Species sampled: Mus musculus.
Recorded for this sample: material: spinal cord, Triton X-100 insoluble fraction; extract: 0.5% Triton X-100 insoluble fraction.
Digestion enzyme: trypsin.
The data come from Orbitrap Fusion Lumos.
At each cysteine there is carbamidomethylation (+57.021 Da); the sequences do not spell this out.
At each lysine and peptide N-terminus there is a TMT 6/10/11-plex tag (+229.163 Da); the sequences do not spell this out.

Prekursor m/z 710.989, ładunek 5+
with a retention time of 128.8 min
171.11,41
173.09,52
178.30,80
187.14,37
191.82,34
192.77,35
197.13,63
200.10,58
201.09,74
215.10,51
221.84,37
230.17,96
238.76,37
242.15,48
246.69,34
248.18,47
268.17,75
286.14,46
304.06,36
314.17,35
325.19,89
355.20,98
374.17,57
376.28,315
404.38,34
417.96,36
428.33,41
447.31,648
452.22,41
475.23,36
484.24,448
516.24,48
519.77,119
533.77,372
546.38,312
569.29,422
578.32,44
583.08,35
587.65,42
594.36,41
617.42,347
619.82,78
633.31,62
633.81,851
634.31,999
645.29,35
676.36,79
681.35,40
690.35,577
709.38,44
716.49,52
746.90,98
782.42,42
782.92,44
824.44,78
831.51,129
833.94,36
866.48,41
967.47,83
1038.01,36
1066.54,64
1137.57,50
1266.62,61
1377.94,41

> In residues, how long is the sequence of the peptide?
30 residues in total.

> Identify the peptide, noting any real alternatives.
QVHDEEVAELLATLQASSQAAAEVDVAVAK, 99%

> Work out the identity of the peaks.
mz,ion
171.11,int(VA)
173.09,int(AT)
200.10,int(QA)
201.09,int(AE)
215.10,int(VD)
230.17,whole tag
242.15,int(LQ)
286.14,int(DVA)
314.17,int(AEL)
355.20,b4^2
374.17,int(QASS)
376.28,y1
447.31,y2
475.23,b6-18^2
484.24,b6^2
533.77,b7^2
546.38,y3
569.29,b8^2
594.36,b3
617.42,y4
633.81,b9^2
634.31,b9^2+i
681.35,b10-18^2
690.35,b10^2
709.38,b4
716.49,y5
746.90,b11^2
782.42,b12^2
782.92,b12^2+i
831.51,y6
967.47,b6
1066.54,b7
1137.57,b8
1266.62,b9